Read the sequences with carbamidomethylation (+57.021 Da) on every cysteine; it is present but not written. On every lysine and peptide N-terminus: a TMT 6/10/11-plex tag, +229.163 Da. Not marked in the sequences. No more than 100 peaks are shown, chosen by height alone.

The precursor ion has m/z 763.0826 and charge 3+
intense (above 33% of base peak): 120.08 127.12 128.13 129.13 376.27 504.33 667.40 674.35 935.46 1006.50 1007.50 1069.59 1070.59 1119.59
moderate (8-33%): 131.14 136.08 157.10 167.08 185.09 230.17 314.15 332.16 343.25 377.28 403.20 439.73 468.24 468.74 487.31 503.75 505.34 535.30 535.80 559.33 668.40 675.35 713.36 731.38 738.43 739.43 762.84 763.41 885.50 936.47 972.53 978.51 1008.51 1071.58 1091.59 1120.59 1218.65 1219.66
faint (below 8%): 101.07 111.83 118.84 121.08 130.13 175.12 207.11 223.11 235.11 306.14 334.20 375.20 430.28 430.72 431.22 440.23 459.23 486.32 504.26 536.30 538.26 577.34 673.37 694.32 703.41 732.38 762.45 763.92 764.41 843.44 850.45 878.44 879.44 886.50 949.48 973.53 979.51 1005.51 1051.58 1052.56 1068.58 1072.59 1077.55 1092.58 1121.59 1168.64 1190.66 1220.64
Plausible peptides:
1) LSEN[Deamidated]GFGALVPSFAYQK: 99%
Error: -1.8 ppm
Share of listed intensity explained: 88%
Bond coverage: 16 of 16
Protein match: Sugar transferase (D0Y83_12500, A0A5P6NDG0)
Protein positions: 190-206
Protein's organism: Qipengyuania flava
Neutral mass: 2286.226 Da
Peak identities: 376.27 -> y1, 504.33 -> y2, 667.40 -> y3, 334.20 -> y3++, 738.43 -> y4, 885.50 -> y5, 972.53 -> y6, 1069.59 -> y7, 535.30 -> y7++, 1168.64 -> y8, 343.25 -> b1, 430.28 -> b2, 559.33 -> b3, 674.35 -> b4, 731.38 -> b5, 878.44 -> b6, 935.46 -> b7, 1006.50 -> b8, 1119.59 -> b9, 1218.65 -> b10, 486.32 -> y2-H2O, 487.31 -> y2-NH3, 1051.58 -> y7-H2O, 1052.56 -> y7-NH3, 713.36 -> b5-H2O, 850.45 -> a6, 978.51 -> a8, 1091.59 -> a9, 1190.66 -> a10, 157.10 -> int. PS-CO, 167.08 -> int. PS-H2O, 185.09 -> int. PS, 207.11 -> int. SF-CO, 235.11 -> int. SF, 306.14 -> int. SFA, 314.15 -> int. PSF-H2O, 332.16 -> int. PSF, 403.20 -> int. PSFA, 694.32 -> int. PSFAYQ, 101.07 -> imm(Q), 120.08 -> imm(F), 136.08 -> imm(Y), 230.17 -> cleaved tag, 127.12 -> tag reporter, 128.13 -> tag reporter, 129.13 -> tag reporter, 130.13 -> tag reporter, 131.14 -> tag reporter, 121.08 -> imm(F) isotope, 377.28 -> y1 isotope, 505.34 -> y2 isotope, 535.80 -> y7++ isotope, 536.30 -> y7++ 2nd isotope, 668.40 -> y3 isotope, 675.35 -> b4 isotope, 732.38 -> b5 isotope, 739.43 -> y4 isotope, 879.44 -> b6 isotope, 886.50 -> y5 isotope, 936.47 -> b7 isotope, 973.53 -> y6 isotope, 979.51 -> a8 isotope, 1007.50 -> b8 isotope, 1008.51 -> b8 2nd isotope, 1070.59 -> y7 isotope, 1071.58 -> y7 2nd isotope, 1072.59 -> y7 3rd isotope, 1120.59 -> b9 isotope, 1121.59 -> b9 2nd isotope, 1219.66 -> b10 isotope

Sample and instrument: Taxon: Qipengyuania flava. The sample: strain: 21-3; genome: CP032228; material: cells; genotype: wild type; medium: 2216E marine broth in artificial seawater. Digestion protease: trypsin. The mass spectrometer used was Q Exactive Plus, with HCD as the fragmentation method.